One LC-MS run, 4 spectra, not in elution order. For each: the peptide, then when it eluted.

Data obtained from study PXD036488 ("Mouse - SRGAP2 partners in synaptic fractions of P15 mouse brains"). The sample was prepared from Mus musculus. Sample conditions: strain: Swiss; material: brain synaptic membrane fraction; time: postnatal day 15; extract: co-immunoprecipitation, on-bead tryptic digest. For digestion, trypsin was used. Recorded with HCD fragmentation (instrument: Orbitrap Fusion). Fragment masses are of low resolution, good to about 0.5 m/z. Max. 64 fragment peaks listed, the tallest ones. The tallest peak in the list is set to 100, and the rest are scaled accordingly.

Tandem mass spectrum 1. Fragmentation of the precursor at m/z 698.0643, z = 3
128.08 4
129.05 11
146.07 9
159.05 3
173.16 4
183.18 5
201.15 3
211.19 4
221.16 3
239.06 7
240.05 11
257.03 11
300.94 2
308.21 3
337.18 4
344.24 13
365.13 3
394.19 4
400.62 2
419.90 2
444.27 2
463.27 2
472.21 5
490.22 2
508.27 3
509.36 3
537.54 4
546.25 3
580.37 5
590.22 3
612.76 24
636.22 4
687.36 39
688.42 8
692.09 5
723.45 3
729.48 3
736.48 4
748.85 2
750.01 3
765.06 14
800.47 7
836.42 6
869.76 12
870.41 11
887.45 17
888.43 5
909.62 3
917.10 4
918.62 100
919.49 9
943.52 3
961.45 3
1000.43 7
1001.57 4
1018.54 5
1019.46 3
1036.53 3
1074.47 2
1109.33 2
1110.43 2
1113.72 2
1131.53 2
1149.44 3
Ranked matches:
1) QQPPLGPSSSLLSLPSLKSR (near certain, 99%)
Fragment annotation: 129.05 = b2^2 | 239.06 = b2-H2O | 240.05 = b2-NH3 | 257.03 = b2 | 337.18 = b3-NH3 | 344.24 = y6^2 | 444.27 = y8^2 | 490.22 = b10^2 | 546.25 = b5-H2O | 590.22 = y5 | 612.76 = y18^3 | 687.36 = y6 | 688.42 = y6+i | 736.48 = y14^2 | 765.06 = y15^2 | 800.47 = y7 | 869.76 = y17^2 | 887.45 = y8 | 888.43 = y8+i | 918.62 = y18^2 | 961.45 = b10-H2O | 1074.47 = b11-H2O | 1113.72 = y10
RT: 66.4 min

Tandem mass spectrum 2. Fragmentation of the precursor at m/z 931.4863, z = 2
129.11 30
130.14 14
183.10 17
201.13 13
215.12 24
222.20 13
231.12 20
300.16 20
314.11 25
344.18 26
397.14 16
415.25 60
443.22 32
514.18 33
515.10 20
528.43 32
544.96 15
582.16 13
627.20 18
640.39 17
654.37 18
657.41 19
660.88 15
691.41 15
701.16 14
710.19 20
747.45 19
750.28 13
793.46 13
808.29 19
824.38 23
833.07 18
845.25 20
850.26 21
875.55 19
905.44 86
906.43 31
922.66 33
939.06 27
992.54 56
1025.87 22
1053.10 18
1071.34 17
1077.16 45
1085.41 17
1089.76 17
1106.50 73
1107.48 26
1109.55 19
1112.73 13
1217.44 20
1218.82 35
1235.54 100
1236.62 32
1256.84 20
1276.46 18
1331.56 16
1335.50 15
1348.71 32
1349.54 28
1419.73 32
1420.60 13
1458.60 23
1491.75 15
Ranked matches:
1) VDVEALENSPGATYIRK (near certain, 99%)
Fragment annotation: 129.11 = y1-H2O | 215.12 = b2 | 314.11 = b3 | 415.25 = a4 | 443.22 = b4 | 514.18 = b5 | 627.20 = b6 | 808.29 = y7 | 824.38 = y15^2 | 905.44 = y8 | 906.43 = y8+i | 922.66 = parent-H2O^2 | 992.54 = y9 | 1106.50 = y10 | 1107.48 = y10+i | 1235.54 = y11 | 1236.62 = y11+i | 1348.71 = y12 | 1349.54 = y12+i | 1419.73 = y13 | 1420.60 = y13+i
RT: 46.1 min

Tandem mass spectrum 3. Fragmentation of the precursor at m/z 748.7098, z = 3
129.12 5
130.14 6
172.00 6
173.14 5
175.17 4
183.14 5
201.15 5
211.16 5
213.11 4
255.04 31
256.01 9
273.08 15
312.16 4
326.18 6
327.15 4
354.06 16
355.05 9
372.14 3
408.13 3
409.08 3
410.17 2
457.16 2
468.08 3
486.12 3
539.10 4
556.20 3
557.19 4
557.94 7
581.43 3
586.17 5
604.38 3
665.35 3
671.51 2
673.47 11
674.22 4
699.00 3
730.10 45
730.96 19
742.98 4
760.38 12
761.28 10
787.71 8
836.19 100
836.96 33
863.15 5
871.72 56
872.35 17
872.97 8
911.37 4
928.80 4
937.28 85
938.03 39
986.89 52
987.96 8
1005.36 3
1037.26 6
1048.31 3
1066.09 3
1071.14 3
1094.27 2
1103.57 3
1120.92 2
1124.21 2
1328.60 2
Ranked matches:
1) NGTVMAPDLPEMLDLAGTRSR (near certain, 99%)
Fragment annotation: 172.00 = b2 | 175.17 = y1 | 255.04 = b3-H2O | 273.08 = b3 | 354.06 = b4-H2O | 372.14 = b4 | 486.12 = b5-NH3 | 556.20 = b6-H2O | 557.19 = b6-NH3 | 673.47 = y12^2 | 730.10 = y13^2 | 760.38 = y7 | 836.19 = y15^2 | 871.72 = y16^2 | 937.28 = y17^2 | 986.89 = y18^2 | 1037.26 = y19^2
RT: 78.9 min

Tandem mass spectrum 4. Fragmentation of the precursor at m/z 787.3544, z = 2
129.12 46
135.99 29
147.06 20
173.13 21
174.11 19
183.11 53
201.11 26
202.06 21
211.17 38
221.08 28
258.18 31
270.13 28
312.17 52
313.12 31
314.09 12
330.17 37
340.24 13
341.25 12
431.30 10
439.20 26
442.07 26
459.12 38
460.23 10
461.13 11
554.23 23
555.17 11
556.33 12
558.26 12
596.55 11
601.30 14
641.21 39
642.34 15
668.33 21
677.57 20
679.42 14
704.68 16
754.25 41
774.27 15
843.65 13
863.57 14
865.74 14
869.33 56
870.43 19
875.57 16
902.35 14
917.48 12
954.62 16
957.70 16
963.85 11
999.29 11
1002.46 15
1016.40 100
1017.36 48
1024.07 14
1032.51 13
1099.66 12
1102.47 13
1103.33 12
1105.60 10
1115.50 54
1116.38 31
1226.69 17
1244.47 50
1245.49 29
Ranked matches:
1) NSQEVFDLSDYEK (near certain, 99%)
Fragment annotation: 129.12 = y1-H2O | 135.99 = Imm-Y | 147.06 = y1 | 202.06 = b2 | 312.17 = b3-H2O | 330.17 = b3 | 439.20 = y3 | 442.07 = b4-NH3 | 459.12 = b4 | 460.23 = b4+i | 554.23 = y4 | 555.17 = y4+i | 558.26 = b5 or y9^2 | 641.21 = y5 | 642.34 = y5+i | 754.25 = y6 | 869.33 = y7 | 870.43 = y7+i | 1002.46 = b9-H2O | 1016.40 = y8 | 1017.36 = y8+i | 1115.50 = y9 | 1116.38 = y9+i | 1244.47 = y10 | 1245.49 = y10+i
RT: 56.3 min